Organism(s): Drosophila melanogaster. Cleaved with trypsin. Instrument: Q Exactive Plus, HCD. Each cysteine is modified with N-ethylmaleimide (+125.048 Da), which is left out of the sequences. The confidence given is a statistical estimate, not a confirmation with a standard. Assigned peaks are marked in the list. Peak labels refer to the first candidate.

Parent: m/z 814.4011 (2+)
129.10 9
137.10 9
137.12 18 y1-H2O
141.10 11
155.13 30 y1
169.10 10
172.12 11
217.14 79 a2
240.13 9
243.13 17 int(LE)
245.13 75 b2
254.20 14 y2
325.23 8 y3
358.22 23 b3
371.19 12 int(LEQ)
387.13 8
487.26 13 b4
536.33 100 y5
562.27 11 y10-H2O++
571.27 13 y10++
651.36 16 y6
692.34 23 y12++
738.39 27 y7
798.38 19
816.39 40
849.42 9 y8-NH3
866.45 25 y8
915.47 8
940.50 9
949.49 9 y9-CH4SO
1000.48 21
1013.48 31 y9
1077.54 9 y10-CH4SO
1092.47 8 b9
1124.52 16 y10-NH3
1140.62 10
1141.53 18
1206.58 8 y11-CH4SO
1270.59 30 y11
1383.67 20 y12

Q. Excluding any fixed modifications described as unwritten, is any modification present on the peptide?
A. Yes. What should be reported: oxidation on M6 and a heavy SILAC label on K14.

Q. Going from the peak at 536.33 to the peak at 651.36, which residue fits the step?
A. Peak-to-peak difference 115.03; matches aspartate (D), residue mass 115.03.

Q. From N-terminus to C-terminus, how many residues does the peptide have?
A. 14 residues.

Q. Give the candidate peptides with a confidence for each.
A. MILEQM[Oxidation]QSDPNAVK[Label:13C(6)15N(2)] 0.99